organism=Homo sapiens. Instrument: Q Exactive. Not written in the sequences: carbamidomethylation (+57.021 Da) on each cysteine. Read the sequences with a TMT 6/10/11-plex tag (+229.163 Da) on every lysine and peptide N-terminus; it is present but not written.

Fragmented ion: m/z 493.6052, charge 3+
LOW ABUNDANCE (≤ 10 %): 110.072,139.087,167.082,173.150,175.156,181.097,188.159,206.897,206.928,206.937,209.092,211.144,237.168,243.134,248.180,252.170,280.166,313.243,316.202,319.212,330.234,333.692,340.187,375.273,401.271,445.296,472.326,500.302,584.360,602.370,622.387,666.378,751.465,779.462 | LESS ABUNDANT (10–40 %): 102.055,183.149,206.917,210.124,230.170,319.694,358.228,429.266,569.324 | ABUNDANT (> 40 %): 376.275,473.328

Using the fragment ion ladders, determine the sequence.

Precursor: m/z 493.6052; charge: 3+; neutral mass: 1477.794 Da.

From the C-terminus, the y series, with water plus one proton (19.018) as its origin:
y1 376.275: +357.257 = K(+229.16)
y2 473.328: +97.053 = P
y3 602.370: +129.042 = E
The gap from the last y ion to the whole peptide (MH+) is 876.43, which corresponds to a stretch of undetermined residues

b series, reading in from the N-terminus, initial value a proton (1.007):
b1 358.228: +357.221 = Q with the terminal +229.16
b2 429.266: +71.038 = A
b3 500.302: +71.036 = A

Given the precursor mass, the b ion at 500.302 and the y ion at 602.370 break bonds that are 377.14 apart: a stretch of undetermined residues

These steps get as far as QAA[377.14]EPK, leaving the gaps open.

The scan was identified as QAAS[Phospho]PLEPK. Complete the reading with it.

377.14 Da is S[Phospho]PL, whose residues add up to 377.135.
The peptide's calculated mass is 1477.795 Da.

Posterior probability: 99%
Annotated peaks:
E immonium 102.055
internal-PL-CO 183.149
internal-PL 211.144
whole tag 230.170
y2++ 237.168
internal-LE 243.134
a1 330.234
internal-PLE 340.187
b1 358.228
y1 376.275
a2 401.271
b2 429.266
y2 473.328
b3 500.302
b4-H3PO4 569.324
y3-H2O 584.360
y3 602.370
b5-H3PO4 666.378
b6-H3PO4 779.462